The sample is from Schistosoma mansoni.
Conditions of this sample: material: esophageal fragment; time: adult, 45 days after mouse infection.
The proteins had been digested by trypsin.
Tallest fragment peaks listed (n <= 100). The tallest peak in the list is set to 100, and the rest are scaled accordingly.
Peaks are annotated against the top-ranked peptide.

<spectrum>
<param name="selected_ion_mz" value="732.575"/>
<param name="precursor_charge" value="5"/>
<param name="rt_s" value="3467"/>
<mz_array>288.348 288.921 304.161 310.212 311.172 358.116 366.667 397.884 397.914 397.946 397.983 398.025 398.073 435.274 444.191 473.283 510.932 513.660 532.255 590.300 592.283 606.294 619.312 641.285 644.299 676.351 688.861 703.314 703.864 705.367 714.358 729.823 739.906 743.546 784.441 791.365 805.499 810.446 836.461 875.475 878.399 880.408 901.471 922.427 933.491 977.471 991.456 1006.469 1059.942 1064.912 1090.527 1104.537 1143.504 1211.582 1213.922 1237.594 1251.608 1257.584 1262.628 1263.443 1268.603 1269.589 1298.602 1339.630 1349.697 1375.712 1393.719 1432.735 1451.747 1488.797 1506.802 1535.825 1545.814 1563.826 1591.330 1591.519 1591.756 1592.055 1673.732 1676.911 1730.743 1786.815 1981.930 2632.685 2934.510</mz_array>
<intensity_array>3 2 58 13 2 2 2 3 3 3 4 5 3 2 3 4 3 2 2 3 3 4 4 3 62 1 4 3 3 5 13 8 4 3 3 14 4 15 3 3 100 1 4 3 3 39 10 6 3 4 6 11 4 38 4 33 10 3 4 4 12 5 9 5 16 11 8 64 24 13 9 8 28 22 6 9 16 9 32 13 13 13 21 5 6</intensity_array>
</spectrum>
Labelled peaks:
m/z 304.161: y2 +ER
m/z 644.299: y5 +PQD
m/z 791.365: y6 +F
m/z 878.399: y7 +S
m/z 977.471: y8 +V
m/z 1211.582: y10 +PH
m/z 606.294: y10 2+
m/z 1298.602: y11 +S
m/z 729.823: y12 2+ +C[Carbamidomethyl]
m/z 1673.732: y14 +SQ
m/z 1786.815: y15 +I
m/z 532.255: b4
m/z 590.300: b11 2+
m/z 1349.697: b13 +GI
m/z 1563.826: b15 +TI
m/z 1676.911: b16 +L
m/z 1432.735: b14-H2O
m/z 1545.814: b15-H2O
m/z 1535.825: a15
m/z 310.212: int PVI
m/z 444.191: int VSC[Carbamidomethyl]P
First choice: [Carbamidomethyl]-KVSC[Carbamidomethyl]PVIGGHSGITILPVISQC[Carbamidomethyl]SPHVSFPQDER
How sure: long shot
Not ruled out: KVSC[Carbamidomethyl]PVIGGH[Carbamidomethyl]SGITILPVISQC[Carbamidomethyl]SPHVSFPQDER (long shot)
The doubt is over which residue is modified.
Neutral mass: 3657.839 Da